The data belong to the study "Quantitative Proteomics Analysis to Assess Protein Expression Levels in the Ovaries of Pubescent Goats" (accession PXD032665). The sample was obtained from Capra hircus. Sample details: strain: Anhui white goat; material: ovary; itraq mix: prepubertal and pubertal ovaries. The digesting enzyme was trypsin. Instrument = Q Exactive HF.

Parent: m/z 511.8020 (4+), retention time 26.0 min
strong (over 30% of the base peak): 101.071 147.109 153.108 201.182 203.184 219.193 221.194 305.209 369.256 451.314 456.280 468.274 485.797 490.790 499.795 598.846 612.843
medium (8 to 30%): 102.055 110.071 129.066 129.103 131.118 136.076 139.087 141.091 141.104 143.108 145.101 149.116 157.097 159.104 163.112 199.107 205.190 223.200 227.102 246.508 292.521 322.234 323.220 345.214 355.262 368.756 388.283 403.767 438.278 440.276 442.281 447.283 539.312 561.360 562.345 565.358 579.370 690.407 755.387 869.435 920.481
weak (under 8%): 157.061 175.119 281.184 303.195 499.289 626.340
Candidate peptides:
  [+304.2054]-K[+304.2054]C[+71.0371]SPELQQK[+304.2054] (90%)
Modified residues: an iTRAQ 8-plex tag on the N-terminus, an iTRAQ 8-plex tag on K1, propionamide on C2 and an iTRAQ 8-plex tag on K9
Molecular formula: C68[13C]21H154N23[15N]3O25S
Monoisotopic mass: 2043.1915 Da
Precursor mass error: -6.1 ppm
Matched intensity: 40%
Bond coverage: 6 of 8
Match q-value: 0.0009
Peak assignments: 451.314 -> y1, 579.370 -> y2, 369.256 -> b1 2+, 456.280 -> b2 2+, 499.795 -> b3 2+, 612.843 -> b5 2+, 561.360 -> y2-H2O, 562.345 -> y2-NH3, 690.407 -> y3-NH3, 490.790 -> b3-H2O 2+, 539.312 -> b4-H2O 2+, 101.071 -> immonium Q, 102.055 -> immonium E, 305.209 -> whole tag